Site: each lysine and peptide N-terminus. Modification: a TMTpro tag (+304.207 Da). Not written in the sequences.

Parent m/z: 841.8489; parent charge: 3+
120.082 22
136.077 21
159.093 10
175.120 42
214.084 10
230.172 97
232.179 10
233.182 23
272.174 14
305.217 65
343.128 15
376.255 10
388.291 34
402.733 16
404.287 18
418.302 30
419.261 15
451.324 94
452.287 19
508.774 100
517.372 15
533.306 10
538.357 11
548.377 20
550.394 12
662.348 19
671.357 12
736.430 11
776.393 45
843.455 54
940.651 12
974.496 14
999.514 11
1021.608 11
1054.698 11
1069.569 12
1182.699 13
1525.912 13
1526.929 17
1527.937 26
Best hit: NNENPTLLGVLNGKK [99%]
Mods: only the fixed ones
Chemical formula: C93[13C]21H194N24[15N]6O32
Explained intensity: 29%
Bonds covered: 8 of 14
Protein: 1-acyl-sn-glycerol-3-phosphate acyltransferase delta (Agpat4, Q8K4X7)
Taxon: Mus musculus
Explained peaks:
y1 451.32
intact tag 305.22
b4 776.39
b3 662.35
b1 419.26
b6 974.50
y3 940.65
b7-H2O 1069.57
y4 1054.70
b2 533.31

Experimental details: The sample was taken from Mus musculus. Conditions of this sample: run type: fraction series; material: neocortex; fraction: basic pH fraction 30. Cleavage enzyme: trypsin. MS instrument: Orbitrap Exploris 480 | fragmentation: HCD.